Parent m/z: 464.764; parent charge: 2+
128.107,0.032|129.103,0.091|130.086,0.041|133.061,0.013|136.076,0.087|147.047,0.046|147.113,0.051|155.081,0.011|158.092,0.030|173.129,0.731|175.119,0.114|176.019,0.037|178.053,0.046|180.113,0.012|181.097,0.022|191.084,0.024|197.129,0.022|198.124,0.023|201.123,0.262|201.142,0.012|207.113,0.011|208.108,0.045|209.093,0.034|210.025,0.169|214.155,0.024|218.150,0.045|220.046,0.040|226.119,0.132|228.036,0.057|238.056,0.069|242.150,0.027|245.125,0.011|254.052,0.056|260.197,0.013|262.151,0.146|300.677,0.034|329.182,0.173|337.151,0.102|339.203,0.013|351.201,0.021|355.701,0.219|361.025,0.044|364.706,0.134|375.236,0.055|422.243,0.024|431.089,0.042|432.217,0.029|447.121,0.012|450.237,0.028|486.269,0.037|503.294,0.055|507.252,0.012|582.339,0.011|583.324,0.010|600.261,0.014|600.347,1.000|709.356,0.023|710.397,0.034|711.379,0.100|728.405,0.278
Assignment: SIQPQISR (prob. 0.99)
Molecular formula: C39H69N13O13
Calculated monoisotopic mass: 927.5138 Da
Intensity explained: 72%
Backbone bonds with an ion: 6 of 7
Protein: Uncharacterized protein (DDB_G0286133, Q54M88)
Organism: Dictyostelium discoideum
Measured neutral mass: 927.513 Da
Residues whose order the peaks leave open: S1-I2
Assignments:
600.347 y5
173.129 a2
728.405 y6
201.123 b2
355.701 y6-18^2
329.182 b3
262.151 y2
364.706 y6^2
226.119 internal QP
175.119 y1
711.379 y6-17
503.294 y4
375.236 y3
486.269 y4-17
710.397 y6-18
300.677 y5^2
158.092 y1-17
242.150 internal IQ
214.155 internal IQ-28
198.124 internal QP-28
339.203 internal IQP
245.125 y2-17
582.339 y5-18
583.324 y5-17

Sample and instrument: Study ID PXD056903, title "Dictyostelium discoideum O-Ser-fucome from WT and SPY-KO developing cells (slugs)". organism=Dictyostelium discoideum. Conditions of this sample: strain: AX3; genotype: wild type; treatment: immunoprecipitation with anti-O-Ser-fucose antibody; extract: anti-FOS immunoprecipitate. Protein digestion was performed with trypsin. Spectra were recorded on Q Exactive Plus using HCD fragmentation.